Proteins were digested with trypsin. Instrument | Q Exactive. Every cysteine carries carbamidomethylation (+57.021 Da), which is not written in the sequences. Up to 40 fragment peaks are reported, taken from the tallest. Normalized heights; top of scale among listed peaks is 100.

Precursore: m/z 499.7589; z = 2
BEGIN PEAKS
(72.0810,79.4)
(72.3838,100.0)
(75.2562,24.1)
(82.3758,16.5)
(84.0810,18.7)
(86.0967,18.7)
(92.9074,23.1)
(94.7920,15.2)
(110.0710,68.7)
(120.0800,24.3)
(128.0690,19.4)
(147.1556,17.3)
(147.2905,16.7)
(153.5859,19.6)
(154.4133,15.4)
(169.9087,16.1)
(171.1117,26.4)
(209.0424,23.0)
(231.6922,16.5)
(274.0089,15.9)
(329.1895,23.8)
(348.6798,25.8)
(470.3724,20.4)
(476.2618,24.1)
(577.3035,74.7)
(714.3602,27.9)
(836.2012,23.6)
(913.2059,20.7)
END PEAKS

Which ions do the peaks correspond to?
Imm-V = 72.08; y5 = 577.30; Imm-H = 110.07; y6 = 714.36; b2 = 171.11; y6-H2O(2+) = 348.68; Imm-F = 120.08; y4 = 476.26; y3 = 329.19

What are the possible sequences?
VANHTFPGR (99%)

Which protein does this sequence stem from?
Cytochrome c-552/4 domain-containing protein (NITMOv2_3614, A0A0K2GGD7), residues 260 to 268.